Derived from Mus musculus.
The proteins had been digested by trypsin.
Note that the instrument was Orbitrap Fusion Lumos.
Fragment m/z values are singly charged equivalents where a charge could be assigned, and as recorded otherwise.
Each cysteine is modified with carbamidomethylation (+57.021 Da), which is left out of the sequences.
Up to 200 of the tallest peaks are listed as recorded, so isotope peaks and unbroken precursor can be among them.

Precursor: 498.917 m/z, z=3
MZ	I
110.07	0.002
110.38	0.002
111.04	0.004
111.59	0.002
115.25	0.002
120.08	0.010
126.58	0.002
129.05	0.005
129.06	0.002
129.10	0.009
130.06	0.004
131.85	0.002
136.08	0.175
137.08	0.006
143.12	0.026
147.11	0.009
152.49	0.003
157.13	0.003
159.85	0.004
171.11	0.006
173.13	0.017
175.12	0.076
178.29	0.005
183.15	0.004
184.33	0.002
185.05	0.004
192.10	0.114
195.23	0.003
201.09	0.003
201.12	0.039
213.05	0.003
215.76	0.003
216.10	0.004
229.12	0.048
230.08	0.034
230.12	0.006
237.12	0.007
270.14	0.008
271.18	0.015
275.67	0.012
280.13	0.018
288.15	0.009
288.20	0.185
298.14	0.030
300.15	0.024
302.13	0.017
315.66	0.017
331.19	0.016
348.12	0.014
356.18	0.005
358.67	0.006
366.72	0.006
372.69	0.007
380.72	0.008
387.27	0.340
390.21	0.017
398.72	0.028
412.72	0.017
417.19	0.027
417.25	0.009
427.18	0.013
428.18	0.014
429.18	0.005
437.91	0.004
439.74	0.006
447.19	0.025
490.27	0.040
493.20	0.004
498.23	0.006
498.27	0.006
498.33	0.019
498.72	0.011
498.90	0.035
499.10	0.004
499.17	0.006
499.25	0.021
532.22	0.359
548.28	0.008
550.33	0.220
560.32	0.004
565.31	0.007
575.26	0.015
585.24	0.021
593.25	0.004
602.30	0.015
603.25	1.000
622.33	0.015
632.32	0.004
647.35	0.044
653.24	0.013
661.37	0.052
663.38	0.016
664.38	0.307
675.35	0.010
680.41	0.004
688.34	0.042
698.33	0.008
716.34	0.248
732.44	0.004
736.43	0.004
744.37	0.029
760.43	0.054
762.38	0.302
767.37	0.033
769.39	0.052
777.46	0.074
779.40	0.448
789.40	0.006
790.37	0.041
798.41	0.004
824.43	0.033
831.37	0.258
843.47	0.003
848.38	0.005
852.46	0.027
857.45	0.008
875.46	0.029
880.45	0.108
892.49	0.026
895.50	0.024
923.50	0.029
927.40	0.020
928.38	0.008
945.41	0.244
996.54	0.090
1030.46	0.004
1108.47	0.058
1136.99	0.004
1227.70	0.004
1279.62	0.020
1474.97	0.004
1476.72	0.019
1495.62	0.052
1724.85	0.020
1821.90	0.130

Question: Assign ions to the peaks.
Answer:
136.08	immonium Y
137.08	immonium Y M+1
175.12	y1
201.12	LD-CO internal
229.12	LD internal
230.08	DN internal
230.12	LD internal M+1
271.18	y2-NH3
275.67	y4²⁺
288.15	b2
288.20	y2
300.15	DAL internal
302.13	b5²⁺
358.67	b6²⁺
387.27	y3
390.21	y6²⁺
417.19	b3
490.27	NYVI internal
532.22	b4
550.33	y4
575.26	a5
585.24	b5-H2O
603.25	b5
647.35	y5-NH3
664.38	y5
688.34	a6
698.33	b6-H2O
716.34	b6
762.38	y6-NH3
779.40	y6
831.37	b7
875.46	y7-NH3
892.49	y7
927.40	b8-H2O
928.38	b8-NH3
945.41	b8
1108.47	b9

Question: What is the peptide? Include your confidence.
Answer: RMEDALDNYVIR - 99%

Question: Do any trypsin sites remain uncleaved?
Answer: The chain stayed uncut after R1, which makes 1.

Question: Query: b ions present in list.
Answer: b2, b3, b4, b5, b6, b7, b8 and b9.

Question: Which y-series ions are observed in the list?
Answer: y1, y2, y3, y4, y5, y6 and y7.